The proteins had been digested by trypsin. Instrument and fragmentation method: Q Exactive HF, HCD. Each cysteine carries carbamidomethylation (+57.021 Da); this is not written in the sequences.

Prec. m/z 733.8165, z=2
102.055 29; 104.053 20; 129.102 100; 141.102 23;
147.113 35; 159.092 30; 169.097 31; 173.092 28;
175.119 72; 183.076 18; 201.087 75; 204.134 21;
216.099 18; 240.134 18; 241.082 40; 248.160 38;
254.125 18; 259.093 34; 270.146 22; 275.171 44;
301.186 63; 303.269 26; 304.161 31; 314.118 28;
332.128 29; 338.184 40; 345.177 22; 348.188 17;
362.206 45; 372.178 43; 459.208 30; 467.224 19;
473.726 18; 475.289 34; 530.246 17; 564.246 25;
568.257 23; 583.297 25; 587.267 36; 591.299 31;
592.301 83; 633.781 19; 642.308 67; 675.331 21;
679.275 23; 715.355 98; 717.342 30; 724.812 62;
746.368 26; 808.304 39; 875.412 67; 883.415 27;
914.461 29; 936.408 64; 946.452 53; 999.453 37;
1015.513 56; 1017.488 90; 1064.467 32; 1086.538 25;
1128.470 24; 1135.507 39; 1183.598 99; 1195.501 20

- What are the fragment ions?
  175.12: y1, 304.16: y2, 564.25: y4, 679.28: y5, 808.30: y6, 936.41: y7, 1064.47: y8, 1135.51: y9, 568.26: y9++, 633.78: y10++, 201.09: b2, 332.13: b3, 183.08: b2-H2O, 314.12: b3-H2O, 102.06: a1, 173.09: a2, 724.81: parent-H2O++, 104.05: immonium M

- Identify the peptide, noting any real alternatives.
  EAMAQKEDMEER
Conf.: 99%
Apparently also in the isolation window: KGEGTTTAEAAPATGSKPDEPGK (3+, m/z 734.03): 147.11: y1, 204.13: y2, 301.19: y3, 642.31: y6, 675.33: b7, 746.37: b8, 875.41: b9, 914.46: y9, 946.45: b10, 1015.51: y10, 1017.49: b11, 1086.54: y11, 1183.60: y12